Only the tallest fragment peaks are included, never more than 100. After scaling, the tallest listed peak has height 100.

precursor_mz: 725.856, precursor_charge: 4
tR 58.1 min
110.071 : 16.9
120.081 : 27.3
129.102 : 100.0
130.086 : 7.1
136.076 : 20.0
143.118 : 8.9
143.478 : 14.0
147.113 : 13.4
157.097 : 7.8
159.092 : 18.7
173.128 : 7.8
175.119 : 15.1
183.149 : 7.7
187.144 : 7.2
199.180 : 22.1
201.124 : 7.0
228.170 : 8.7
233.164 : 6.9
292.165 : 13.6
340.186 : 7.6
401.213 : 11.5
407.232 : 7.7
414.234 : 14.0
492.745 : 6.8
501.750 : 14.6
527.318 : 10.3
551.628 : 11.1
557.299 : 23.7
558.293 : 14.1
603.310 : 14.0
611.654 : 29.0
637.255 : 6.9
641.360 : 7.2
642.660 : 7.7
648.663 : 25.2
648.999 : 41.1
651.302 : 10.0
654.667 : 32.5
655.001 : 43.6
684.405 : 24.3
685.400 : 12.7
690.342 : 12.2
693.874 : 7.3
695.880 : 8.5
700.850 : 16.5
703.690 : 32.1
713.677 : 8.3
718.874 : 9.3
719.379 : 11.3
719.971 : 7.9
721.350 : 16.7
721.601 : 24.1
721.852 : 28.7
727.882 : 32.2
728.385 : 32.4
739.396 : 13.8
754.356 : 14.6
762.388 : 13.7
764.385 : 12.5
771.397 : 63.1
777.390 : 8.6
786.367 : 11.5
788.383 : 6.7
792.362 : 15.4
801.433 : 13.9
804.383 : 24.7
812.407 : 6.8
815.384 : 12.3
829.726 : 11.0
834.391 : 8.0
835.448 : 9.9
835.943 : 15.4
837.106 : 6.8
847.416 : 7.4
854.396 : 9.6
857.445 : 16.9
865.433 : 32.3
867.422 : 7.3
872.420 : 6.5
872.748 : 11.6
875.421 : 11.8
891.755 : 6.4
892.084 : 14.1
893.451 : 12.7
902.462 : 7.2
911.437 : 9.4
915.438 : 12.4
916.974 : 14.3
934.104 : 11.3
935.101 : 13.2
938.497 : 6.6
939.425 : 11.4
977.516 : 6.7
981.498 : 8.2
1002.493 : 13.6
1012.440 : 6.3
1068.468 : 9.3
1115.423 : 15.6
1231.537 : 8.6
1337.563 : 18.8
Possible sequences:
1. KVGELNC[+47.9847]FEYKSPLEIHTIEDM[+15.9949]IK (0.90)
Modifications: trioxidation on C7 and oxidation on M22
Chemical formula: C127H202N30O43S2
Bonds covered: 18 of 23
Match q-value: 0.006
Protein: Condensin complex subunit dpy-26 (dpy-26, G5EGE9)
Neutral mass: 2899.395 Da
Fragment assignments:
* 129.102 = y1-18
* 771.397 = y13(2+)
* 655.001 = y16(3+) iso1
* 654.667 = y16(3+)
* 728.385 = y12(2+) iso1
* 865.433 = y7
* 727.882 = y12(2+)
* 703.690 = y17(3+)
* 611.654 = y15(3+)
* 721.852 = parent-17(4+) iso1
* 120.081 = imm(F)
* 721.601 = parent-17(4+)
* 557.299 = y14(3+)
* 136.076 = imm(Y)
* 110.071 = imm(H)
* 721.350 = parent-18(4+)
* 835.943 = y14(2+) iso1
* 792.362 = b7
* 501.750 = y8(2+)
* 916.974 = y15(2+)
* 558.293 = y9(2+)
* 892.084 = y22(3+) iso1
* 414.234 = b4
* 801.433 = y7-64
* 739.396 = y13-64(2+)
* 762.388 = y13-18(2+)
* 1002.493 = y8
* 292.165 = YK internal
* 147.113 = y1
* 764.385 = y6
* 872.748 = y21(3+)
* 939.425 = b8
* 719.379 = y12-18(2+) iso1
* 829.726 = y20(3+)
* 527.318 = b5
* 651.302 = y5
* 835.448 = y14(2+)
* 1068.468 = b9
* 718.874 = y12-18(2+)
* 228.170 = b2
* 1231.537 = b10
* 695.880 = y12-64(2+)
* 981.498 = y16(2+)
* 157.097 = VG internal
* 407.232 = y3
* 340.186 = PLE internal
* 847.416 = y7-18
* 641.360 = b6
* 130.086 = y1-17
* 492.745 = y8-18(2+)
* 938.497 = y8-64
* 891.755 = y22(3+)

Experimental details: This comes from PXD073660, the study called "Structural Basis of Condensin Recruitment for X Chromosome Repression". Organism of origin: Caenorhabditis elegans. Protease for the digest: trypsin. The instrument used was Orbitrap Ascend.